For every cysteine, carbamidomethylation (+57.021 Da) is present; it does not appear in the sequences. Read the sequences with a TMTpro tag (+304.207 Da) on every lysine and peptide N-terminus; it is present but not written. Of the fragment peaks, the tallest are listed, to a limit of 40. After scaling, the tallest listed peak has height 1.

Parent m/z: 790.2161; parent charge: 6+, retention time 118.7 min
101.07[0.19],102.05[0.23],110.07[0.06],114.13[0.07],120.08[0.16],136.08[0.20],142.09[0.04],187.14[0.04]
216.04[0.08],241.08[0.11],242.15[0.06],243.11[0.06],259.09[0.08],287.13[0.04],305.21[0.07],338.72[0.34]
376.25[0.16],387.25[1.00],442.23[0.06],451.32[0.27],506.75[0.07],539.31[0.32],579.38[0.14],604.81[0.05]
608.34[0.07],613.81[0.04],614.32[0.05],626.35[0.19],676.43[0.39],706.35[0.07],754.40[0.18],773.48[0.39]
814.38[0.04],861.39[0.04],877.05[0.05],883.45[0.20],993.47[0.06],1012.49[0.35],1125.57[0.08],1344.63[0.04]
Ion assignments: 451.32: y1 +K; 579.38: y2 +Q; 676.43: y3 +P; 338.72: y3(2+); 773.48: y4 +P; 387.25: y4(2+); 376.25: b1 +A; 539.31: b2 +Y; 626.35: b3 +S; 754.40: b4 +Q; 883.45: b5 +E; 1012.49: b6 +E; 1125.57: b7 +I; 608.34: b3-H2O; 241.08: internal EE-H2O; 242.15: internal QL; 243.11: internal QN; 259.09: internal EE; 287.13: internal TQG; 101.07: Q immonium; 102.05: E immonium; 110.07: H immonium; 120.08: F immonium; 136.08: Y immonium; 216.04: Y(ph) immonium; 305.21: cleaved tag
First choice: AYSQEEITQGFEETGDTLYAPY(ph)STHFQLQNQPPQK at M+2
ID confidence: 40%
Next best: AYSQEEITQGFEETGDTLY(ph)APYSTHFQLQNQPPQK at M+2 (confidence 35%); another sequence or form (confidence 25%)
These differ only in where the modification sits.
Measured neutral mass: 4735.253 Da (M+2 peak)

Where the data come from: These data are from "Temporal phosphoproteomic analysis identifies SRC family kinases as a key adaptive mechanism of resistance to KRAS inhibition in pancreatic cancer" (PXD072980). The biological material was derived from Homo sapiens. Sample conditions: strain: Panc 04.03; material: pancreatic cancer cells. Cleavage enzyme: trypsin. Mass spectrometer Orbitrap Exploris 480, fragmentation HCD.